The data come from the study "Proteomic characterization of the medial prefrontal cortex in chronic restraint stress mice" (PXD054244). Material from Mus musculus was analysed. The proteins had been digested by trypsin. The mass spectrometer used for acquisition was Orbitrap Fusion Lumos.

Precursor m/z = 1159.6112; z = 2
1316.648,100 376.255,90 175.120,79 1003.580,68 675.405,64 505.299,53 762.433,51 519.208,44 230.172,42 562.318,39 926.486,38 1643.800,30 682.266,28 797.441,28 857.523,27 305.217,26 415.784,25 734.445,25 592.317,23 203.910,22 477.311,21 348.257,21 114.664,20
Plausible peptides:
#1 [+304.2071]-AEGLSLQPYEEYFNVVR 0.99
Modifications: a TMTpro tag on the N-terminus
Elemental formula: C100[13C]7H161N23[15N]2O32
Theoretical neutral mass: 2317.1915 Da
Mass error: +7.0 ppm
Share of listed intensity explained: 71%
Bond coverage: 9 of 16
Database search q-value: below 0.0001
Stretches of unproven order: L6-Q7, P8-E10, Y12-V16
Peak assignments:
ion	m/z
y1	175.120
cleaved tag	305.217
a1	348.257
b1	376.255
b2	505.299
internal PYEE	519.208
b3	562.318
b4	675.405
a5	734.445
b5	762.433
y6	797.441
b6-H2O	857.523
y7	926.486
b7	1003.580
y13	1643.800